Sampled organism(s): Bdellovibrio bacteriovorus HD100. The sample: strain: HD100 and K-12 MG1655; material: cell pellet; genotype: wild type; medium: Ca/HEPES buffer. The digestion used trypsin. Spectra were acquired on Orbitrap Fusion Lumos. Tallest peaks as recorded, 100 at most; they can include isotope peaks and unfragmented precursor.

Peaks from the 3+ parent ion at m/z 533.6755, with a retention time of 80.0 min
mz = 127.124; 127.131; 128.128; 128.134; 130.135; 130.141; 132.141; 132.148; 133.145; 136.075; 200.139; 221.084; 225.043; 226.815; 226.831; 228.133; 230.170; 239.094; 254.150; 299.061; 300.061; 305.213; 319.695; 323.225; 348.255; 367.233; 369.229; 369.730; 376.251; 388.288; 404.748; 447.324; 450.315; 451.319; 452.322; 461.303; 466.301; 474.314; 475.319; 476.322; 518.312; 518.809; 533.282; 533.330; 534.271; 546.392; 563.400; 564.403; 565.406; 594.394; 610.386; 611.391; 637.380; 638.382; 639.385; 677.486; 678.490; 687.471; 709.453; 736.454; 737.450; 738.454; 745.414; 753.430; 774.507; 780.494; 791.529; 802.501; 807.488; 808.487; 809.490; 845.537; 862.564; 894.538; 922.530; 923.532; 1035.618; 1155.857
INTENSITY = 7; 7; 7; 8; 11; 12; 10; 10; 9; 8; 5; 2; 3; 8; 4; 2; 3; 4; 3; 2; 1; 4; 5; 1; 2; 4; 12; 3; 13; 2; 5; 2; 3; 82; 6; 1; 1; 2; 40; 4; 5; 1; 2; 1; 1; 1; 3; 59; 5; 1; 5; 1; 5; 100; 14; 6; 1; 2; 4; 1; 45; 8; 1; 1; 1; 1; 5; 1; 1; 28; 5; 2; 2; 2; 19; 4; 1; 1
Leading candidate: [+304.2071]-AVYVANLIK[+304.2071]
Conf.: 0.99
Other candidates: none found
Mods: a TMTpro tag on the N-terminus and a TMTpro tag on K9; Molecular formula: C63[13C]14H129N13[15N]4O18; Mass error: -0.4 ppm; Intensity explained: 85%; Protein's organism: Bdellovibrio bacteriovorus; Observed mass: 1598.005 Da
Marked peaks:
451.319	y1
564.403	y2
677.486	y3
791.529	y4
862.564	y5
376.251	b1
475.319	b2
638.382	b3
737.450	b4
808.487	b5
922.530	b6
1035.618	b7
546.392	y2-H2O
774.507	y4-NH3
845.537	y5-NH3
348.255	a1
447.324	a2
610.386	a3
709.453	a4
780.494	a5
894.538	a6
200.139	int NL-CO
228.133	int NL
136.075	imm Y
305.213	whole tag
127.124	reporter ion
127.131	reporter ion
128.128	reporter ion
128.134	reporter ion
130.135	reporter ion
130.141	reporter ion
132.141	reporter ion
132.148	reporter ion
133.145	reporter ion
452.322	y1 M+1
476.322	b2 M+1
565.406	y2 M+1
611.391	a3 M+1
639.385	b3 M+1
678.490	y3 M+1
738.454	b4 M+1
809.490	b5 M+1
923.532	b6 M+1